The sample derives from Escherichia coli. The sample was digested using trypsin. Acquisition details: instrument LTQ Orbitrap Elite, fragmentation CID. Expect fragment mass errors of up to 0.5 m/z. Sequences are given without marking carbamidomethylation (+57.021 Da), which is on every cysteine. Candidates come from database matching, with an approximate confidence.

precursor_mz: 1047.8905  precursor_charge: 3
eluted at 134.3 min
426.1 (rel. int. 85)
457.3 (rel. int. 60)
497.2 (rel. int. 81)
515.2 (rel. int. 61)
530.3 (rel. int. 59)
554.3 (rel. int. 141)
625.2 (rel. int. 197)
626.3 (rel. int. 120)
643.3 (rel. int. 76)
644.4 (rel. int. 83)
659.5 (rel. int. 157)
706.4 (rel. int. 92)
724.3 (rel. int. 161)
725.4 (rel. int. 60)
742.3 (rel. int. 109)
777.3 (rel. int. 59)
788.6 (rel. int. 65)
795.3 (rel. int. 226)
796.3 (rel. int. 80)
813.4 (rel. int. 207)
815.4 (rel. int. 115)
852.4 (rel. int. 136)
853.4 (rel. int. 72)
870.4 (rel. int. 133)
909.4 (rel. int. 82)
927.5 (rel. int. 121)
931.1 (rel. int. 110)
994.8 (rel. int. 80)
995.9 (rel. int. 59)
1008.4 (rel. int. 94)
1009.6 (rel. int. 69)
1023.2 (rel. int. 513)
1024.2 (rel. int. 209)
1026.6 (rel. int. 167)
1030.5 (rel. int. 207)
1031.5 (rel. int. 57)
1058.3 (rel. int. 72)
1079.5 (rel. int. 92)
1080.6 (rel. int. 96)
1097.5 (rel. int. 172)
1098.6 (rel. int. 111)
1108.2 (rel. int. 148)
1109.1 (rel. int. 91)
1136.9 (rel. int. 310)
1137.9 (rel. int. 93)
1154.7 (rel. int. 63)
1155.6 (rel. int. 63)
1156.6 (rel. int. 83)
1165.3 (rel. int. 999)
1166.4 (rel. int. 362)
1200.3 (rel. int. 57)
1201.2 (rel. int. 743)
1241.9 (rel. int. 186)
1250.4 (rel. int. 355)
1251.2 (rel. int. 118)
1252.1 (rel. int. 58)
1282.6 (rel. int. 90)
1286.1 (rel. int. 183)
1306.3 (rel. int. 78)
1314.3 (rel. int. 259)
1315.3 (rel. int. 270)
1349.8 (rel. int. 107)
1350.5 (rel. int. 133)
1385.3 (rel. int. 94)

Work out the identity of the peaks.
530.3 y4
659.5 y5
815.4 y7
788.6 y14^2+
994.8 y18^2+
1023.2 y19^2+
1058.3 y20^2+
1108.2 y21^2+
1136.9 y22^2+
1165.3 y23^2+
777.3 y23^3+
1250.4 y25^2+
1286.1 y26^2+
1314.3 y27^2+
1349.8 y28^2+
1385.3 y29^2+
515.2 b6
643.3 b8
742.3 b9
813.4 b10
870.4 b11
927.5 b12
1026.6 b13
1097.5 b14
1282.6 b16
554.3 b7-H2O
724.3 b9-H2O
909.4 b12-H2O
1079.5 b14-H2O
852.4 b11-H2O or y15^2+
725.4 b9-H2O iso1
1098.6 b14 iso1

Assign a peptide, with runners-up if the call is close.
SLATAAGAVAGGVAGQGVQSAMNKTQGVELEIR (99%)

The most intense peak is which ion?
m/z 1165.3 is y23^2+: the last 23 residues (GGVAGQGVQSAMNKTQGVELEIR), charge 2+.

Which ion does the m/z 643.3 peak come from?
m/z: 643.3 | Ion: b8 | Description: the first 8 residues (SLATAAGA), charge 1+

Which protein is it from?
Outer membrane lipoprotein SlyB (slyB, P0A906), residues 85 to 117.

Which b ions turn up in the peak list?
b6, b8, b9, b10, b11, b12, b13, b14 and b16.